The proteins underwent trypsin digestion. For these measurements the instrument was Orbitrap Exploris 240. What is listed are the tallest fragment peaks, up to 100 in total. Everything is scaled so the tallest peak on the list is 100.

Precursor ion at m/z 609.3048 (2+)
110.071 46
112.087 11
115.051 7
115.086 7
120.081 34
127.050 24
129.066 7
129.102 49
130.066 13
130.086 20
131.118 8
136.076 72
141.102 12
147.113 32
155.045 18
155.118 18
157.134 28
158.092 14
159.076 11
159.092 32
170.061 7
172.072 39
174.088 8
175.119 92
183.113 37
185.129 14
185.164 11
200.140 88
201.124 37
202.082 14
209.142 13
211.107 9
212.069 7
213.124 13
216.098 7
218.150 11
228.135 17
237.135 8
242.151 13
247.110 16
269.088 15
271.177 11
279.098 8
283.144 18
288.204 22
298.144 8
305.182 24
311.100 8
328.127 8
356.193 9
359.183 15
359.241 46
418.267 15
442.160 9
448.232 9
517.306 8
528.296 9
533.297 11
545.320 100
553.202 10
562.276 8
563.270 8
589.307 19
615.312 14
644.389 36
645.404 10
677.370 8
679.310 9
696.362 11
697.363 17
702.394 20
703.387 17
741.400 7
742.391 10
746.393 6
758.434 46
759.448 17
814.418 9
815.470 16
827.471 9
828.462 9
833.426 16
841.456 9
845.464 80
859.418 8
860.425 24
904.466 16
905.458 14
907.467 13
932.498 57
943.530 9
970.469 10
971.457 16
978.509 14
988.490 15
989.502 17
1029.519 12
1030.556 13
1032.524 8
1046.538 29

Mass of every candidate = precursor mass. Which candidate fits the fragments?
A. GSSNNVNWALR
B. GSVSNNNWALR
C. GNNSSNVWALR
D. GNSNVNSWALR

The peptide is GNNSSNVWALR (C). b and y ions matched: 5 for A, 4 for B, 10 for C and 8 for D.

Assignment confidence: confident
Labelled peaks: 112.09 is immonium R-NH3, 155.05 is b2-NH3, 158.09 is y1-NH3, 159.09 is immonium W, 172.07 is b2, 175.12 is y1, 269.09 is b3-NH3, 271.18 is y2-NH3, 288.20 is y2, 359.24 is y3, 528.30 is y4-NH3, 545.32 is y4, 644.39 is y5, 741.40 is y6-NH3, 758.43 is y6, 845.46 is y7, 932.50 is y8, 1029.52 is y9-NH3, 1046.54 is y9
Likely also present: WSQLLANSAAR (2+), giving 589.31 is y6, 702.39 is y7, 815.47 is y8, 943.53 is y9